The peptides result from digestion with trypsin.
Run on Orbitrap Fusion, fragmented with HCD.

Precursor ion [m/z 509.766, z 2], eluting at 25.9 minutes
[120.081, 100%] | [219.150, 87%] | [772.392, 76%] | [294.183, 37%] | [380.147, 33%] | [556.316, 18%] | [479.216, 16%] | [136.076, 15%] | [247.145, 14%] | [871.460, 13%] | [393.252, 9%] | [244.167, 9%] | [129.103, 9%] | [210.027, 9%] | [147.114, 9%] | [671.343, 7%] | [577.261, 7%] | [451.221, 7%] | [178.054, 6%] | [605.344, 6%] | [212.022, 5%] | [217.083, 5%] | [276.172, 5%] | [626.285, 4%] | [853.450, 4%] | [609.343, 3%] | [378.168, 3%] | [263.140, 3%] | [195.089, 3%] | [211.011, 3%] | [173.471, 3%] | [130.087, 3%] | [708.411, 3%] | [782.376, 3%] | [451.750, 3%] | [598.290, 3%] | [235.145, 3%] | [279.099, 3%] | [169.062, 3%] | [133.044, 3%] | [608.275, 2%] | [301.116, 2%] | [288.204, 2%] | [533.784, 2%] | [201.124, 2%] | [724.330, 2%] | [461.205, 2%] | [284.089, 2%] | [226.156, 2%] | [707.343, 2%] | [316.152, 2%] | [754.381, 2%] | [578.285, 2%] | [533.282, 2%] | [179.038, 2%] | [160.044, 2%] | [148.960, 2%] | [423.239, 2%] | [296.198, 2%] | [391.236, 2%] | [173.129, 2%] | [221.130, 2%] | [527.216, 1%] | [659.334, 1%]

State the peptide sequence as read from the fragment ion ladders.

From precursor m/z 509.766 and charge 2+, the neutral mass comes to 1017.517 Da.

y ladder from the C-terminus, baseline water + proton = 19.018:
y1 147.114: +128.096 = K
y2 294.183: +147.069 = F
y3 393.252: +99.069 = V
y4 556.316: +163.064 = Y
y5 671.343: +115.027 = D
y6 772.392: +101.049 = T
y7 871.460: +99.068 = V
Subtracting the last y ion from MH+: 147.06 = F

The b-ion series, read from the N-terminus, with a start of 1.007 (one proton):
b2 247.145: +246.138 = a gap consistent with F + V
b? 626.285: +379.140 = a gap (residues unknown)
The gap from the last b ion to the whole peptide (MH+, less water) is 374.23, which corresponds to a gap (residues unknown)

The peptide assignment is FVTDYVFK, for which the calculated mass is 1017.517 Da.

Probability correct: 0.99
Ion assignments: 120.08 immonium F, 219.15 a2, 772.39 y6, 294.18 y2, 380.15 internal TDY, 556.32 y4, 479.22 internal VTDY, 136.08 immonium Y, 247.15 b2, 871.46 y7, 393.25 y3, 129.10 y1-H2O, 147.11 y1, 671.34 y5, 217.08 internal TD, 276.17 y2-H2O, 626.29 b5, 853.45 y7-H2O, 378.17 internal DYV, 263.14 internal YV, 130.09 y1-NH3, 598.29 a5, 235.15 internal YV-CO, 279.10 internal DY, 608.28 b5-H2O, 201.12 internal VT, 707.34 b6-H2O, 316.15 internal VTD, 754.38 y6-H2O, 173.13 internal VT-CO